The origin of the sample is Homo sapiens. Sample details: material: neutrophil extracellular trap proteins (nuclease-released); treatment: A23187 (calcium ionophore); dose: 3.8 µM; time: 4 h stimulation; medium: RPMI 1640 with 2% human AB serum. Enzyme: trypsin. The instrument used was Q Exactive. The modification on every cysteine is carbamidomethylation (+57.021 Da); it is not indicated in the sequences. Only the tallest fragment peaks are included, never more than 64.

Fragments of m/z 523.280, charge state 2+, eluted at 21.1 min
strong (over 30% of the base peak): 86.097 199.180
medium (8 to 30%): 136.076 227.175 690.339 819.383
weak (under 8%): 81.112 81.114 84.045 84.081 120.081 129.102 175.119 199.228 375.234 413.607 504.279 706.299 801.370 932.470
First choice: LLEGEESRI
Certainty: 99%
Modifications: none
Molecular formula: C44H76N12O17
Share of listed intensity explained: 80%
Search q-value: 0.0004
Annotated peaks: y3 (375.23) | y4 (504.28) | y6 (690.34) | y7 (819.38) | y8 (932.47) | b2 (227.18) | y7-H2O (801.37) | a2 (199.18) | imm. E-H2O (84.05) | imm. L/I (86.10)